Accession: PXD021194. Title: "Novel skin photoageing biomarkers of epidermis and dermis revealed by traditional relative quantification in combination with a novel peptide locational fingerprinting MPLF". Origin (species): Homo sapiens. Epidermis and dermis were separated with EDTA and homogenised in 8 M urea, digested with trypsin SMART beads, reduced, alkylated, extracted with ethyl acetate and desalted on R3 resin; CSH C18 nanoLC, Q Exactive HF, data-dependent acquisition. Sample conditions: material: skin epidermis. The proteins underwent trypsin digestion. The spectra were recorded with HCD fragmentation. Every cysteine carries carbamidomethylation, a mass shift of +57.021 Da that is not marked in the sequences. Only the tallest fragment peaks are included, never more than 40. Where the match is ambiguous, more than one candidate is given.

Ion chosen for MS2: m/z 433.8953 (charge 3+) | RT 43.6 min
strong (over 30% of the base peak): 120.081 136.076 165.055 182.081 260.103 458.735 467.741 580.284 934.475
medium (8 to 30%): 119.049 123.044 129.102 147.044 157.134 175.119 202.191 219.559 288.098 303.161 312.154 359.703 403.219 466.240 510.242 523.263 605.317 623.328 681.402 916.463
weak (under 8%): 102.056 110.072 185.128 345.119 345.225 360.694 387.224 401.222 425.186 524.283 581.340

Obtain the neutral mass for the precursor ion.
By the relation M = (m/z − 1.00728) × 3, M is 1298.664 Da.

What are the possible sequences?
{"ESHRLPVDIAY": "secure"}

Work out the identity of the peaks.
{"182.081": "y1", "510.242": "b4", "623.328": "b5", "360.694": "b6^2", "934.475": "b8", "467.741": "b8^2", "524.283": "b9^2", "605.317": "b5-18", "303.161": "b5-18^2", "401.222": "b7-18^2", "916.463": "b8-18", "458.735": "b8-18^2", "102.056": "a1", "157.134": "internal IA-28", "185.128": "internal IA", "312.154": "internal PVD", "110.072": "immonium H", "136.076": "immonium Y"}

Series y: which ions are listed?
y1.